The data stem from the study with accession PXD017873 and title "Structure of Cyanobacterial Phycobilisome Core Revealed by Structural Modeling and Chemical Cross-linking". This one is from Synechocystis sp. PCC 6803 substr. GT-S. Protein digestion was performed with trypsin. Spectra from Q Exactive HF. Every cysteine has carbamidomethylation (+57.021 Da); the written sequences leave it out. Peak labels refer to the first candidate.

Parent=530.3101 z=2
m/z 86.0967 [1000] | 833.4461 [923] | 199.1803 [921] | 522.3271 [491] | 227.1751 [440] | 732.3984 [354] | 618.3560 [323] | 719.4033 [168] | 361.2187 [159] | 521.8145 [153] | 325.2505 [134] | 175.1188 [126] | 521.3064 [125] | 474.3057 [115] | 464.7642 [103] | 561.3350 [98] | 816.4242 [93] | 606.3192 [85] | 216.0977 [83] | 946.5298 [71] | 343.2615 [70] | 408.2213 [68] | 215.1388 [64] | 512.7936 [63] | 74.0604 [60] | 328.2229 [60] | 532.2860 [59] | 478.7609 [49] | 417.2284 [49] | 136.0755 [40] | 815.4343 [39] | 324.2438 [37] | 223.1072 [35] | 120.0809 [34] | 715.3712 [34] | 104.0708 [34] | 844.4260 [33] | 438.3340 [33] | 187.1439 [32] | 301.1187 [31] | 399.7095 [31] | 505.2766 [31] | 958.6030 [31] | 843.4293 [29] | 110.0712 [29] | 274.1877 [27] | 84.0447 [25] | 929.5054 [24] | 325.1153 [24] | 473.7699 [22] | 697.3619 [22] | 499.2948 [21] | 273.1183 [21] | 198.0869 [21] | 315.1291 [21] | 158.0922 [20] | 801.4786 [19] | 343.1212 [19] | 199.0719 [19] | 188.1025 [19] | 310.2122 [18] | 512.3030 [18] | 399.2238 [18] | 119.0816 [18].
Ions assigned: {"175.1188": "y1 +R", "274.1877": "y2 +V", "361.2187": "y3 +S", "474.3057": "y4 +I", "561.3350": "y5 +S", "618.3560": "y6 +G", "732.3984": "y7 +N", "833.4461": "y8 +T", "417.2284": "y8++", "946.5298": "y9 +L", "473.7699": "y9++", "227.1751": "b2 +LL", "328.2229": "b3 +T", "158.0922": "y1-NH3", "715.3712": "y7-NH3", "815.4343": "y8-H2O", "816.4242": "y8-NH3", "408.2213": "y8-H2O++", "929.5054": "y9-NH3", "464.7642": "y9-H2O++", "310.2122": "b3-H2O", "199.1803": "a2", "521.3064": "p-H2O++", "187.1439": "internal LT-CO", "188.1025": "internal TN-CO", "198.0869": "internal TN-H2O", "215.1388": "internal LT", "216.0977": "internal TN", "273.1183": "internal TNG", "74.0604": "imm T", "86.0967": "imm L/I"}
Candidate: LLTNGSISVR
Confidence in the match: 99%
Modified residues: none | Calculated monoisotopic mass: 1058.6084 Da | Mass error: -2.6 ppm | Matched intensity: 74% | Backbone bonds with an ion: 9 of 9 | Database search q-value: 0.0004 | Peptide ends: one end was not made by the enzyme